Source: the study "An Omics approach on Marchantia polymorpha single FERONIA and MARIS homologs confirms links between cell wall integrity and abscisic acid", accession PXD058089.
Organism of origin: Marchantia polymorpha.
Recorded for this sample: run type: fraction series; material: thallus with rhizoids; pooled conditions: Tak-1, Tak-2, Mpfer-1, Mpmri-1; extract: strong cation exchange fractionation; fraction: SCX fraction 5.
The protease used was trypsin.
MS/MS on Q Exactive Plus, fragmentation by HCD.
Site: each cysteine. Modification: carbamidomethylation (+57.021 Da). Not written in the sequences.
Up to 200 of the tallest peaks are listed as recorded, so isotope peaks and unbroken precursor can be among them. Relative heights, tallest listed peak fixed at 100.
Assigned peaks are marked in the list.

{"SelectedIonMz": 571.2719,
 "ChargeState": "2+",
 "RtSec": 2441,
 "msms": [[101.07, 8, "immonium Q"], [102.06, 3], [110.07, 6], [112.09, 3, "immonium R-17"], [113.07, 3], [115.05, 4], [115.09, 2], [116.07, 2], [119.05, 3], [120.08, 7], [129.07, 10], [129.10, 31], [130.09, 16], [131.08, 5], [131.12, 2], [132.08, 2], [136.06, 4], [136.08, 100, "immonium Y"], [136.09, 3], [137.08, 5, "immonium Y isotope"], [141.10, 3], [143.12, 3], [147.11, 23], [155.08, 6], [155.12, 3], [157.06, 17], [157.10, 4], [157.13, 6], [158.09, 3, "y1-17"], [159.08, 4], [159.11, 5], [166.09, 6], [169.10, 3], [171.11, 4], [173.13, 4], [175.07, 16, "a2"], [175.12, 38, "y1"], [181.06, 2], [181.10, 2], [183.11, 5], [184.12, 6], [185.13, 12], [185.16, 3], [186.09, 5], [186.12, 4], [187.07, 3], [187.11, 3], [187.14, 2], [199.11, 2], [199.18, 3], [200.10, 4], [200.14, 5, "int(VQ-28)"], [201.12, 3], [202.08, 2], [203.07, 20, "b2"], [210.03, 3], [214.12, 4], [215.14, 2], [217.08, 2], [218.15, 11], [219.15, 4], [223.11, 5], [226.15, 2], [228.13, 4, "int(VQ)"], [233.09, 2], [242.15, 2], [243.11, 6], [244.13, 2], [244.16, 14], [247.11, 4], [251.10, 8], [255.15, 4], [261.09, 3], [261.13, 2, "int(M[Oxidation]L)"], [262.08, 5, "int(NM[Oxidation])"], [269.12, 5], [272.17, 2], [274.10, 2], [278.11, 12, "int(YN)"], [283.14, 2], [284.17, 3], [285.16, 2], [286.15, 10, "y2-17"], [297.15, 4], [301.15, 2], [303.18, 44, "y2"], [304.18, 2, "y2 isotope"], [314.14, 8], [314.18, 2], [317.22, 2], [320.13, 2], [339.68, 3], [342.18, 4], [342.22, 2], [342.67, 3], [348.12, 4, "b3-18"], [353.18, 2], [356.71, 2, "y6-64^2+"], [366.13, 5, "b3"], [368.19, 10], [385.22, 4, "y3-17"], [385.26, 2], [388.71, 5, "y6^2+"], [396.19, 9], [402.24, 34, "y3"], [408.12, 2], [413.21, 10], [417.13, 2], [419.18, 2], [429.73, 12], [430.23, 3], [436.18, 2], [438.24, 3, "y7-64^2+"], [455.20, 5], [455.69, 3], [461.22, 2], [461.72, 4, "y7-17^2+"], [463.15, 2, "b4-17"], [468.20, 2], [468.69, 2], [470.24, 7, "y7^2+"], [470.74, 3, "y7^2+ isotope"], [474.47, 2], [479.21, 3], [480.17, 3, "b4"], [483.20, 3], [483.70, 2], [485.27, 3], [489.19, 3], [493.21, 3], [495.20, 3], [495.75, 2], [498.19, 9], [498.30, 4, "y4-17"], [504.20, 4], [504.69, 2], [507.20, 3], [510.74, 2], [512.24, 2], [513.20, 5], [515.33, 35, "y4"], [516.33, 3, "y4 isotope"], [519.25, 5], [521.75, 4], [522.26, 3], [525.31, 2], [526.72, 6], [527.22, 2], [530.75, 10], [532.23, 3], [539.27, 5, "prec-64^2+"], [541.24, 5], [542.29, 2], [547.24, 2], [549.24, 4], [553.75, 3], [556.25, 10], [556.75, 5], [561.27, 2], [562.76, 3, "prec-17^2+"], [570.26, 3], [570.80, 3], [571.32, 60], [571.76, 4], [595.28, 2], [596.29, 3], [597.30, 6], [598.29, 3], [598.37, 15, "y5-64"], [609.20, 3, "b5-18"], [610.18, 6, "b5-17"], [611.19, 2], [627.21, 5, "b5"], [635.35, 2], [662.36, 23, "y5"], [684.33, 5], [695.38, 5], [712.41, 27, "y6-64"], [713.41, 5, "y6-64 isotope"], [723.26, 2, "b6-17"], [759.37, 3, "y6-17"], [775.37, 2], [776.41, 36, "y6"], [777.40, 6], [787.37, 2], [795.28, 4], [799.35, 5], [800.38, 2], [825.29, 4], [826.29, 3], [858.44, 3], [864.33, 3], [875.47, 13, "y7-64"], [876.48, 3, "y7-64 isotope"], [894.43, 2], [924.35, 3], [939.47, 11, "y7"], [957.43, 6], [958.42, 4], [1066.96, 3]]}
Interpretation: SDYNM[Oxidation]LVQR (confidence 99%)
Modified residues: oxidation on M5
Elemental formula: C47H76N14O17S
Mass error: +5.2 ppm
Explained intensity: 43%
Bonds covered: 7 of 8
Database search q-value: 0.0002
Protein: BTB domain-containing protein (AXG93_4542s1420, A0A176W250)
Protein's organism: Marchantia polymorpha
Neutral mass: 1140.529 Da
Order taken from the database: S1-D2